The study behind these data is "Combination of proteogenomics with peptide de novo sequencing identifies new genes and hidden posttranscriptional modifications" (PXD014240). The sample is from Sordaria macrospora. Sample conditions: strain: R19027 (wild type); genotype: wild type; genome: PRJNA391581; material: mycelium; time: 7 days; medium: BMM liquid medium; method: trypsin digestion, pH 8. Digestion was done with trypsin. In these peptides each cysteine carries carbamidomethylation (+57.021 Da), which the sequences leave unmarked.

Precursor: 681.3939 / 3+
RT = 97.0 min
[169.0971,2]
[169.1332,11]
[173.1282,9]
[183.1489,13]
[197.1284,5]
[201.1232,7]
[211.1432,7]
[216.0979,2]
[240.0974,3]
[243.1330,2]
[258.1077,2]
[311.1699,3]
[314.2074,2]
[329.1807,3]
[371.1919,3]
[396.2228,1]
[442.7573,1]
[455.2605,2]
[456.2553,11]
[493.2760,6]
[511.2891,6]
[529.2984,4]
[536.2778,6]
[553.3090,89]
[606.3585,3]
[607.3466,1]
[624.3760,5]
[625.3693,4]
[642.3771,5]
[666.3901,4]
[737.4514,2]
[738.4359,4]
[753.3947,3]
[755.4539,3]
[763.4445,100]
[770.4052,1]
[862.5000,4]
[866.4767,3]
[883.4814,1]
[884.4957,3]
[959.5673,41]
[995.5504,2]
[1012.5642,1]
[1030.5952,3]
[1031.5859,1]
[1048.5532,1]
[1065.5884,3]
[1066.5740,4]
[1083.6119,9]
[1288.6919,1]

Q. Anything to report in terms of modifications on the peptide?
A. No, none.

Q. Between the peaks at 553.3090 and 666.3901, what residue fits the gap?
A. The gap is 113.0811, which matches leucine or isoleucine (L/I), residue mass 113.0841.

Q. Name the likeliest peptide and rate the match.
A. SLINTLLEQAPVPLPPSPR
Certainty: 99%
Competing matches: none

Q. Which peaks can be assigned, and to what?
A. y7 = 763.4445 | y5 = 553.3090 | y9 = 959.5673 | int. PL-CO = 183.1489 | int. PV-CO = 169.1332 | y4 = 456.2553 | a2 = 173.1282 | b10 = 1083.6119 | b2 = 201.1232 | int. PL = 211.1432 | b5-H2O = 511.2891 | y5-NH3 = 536.2778 | b6 = 642.3771 | b6-H2O = 624.3760 | int. PV = 197.1284 | b7-NH3 = 738.4359 | y6 = 666.3901 | b5 = 529.2984 | b10-NH3 = 1066.5740 | y8 = 862.5000 | b7 = 755.4539 | b8 = 884.4957 | int. EQ-H2O = 240.0974 | y10 = 1030.5952 | int. INT = 329.1807 | int. INT-H2O = 311.1699 | int. LEQ = 371.1919 | b10-H2O = 1065.5884 | b9-NH3 = 995.5504 | int. EQ = 258.1077 | b3 = 314.2074 | int. LE = 243.1330 | int. NT = 216.0979 | int. AP = 169.0971 | b7-H2O = 737.4514 | b9 = 1012.5642 | int. QAPV = 396.2228

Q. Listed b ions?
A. b2, b3, b5, b6, b7, b8, b9 and b10.

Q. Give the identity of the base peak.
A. It is y7 at m/z 763.4445: the last 7 residues (PLPPSPR), charge 1+.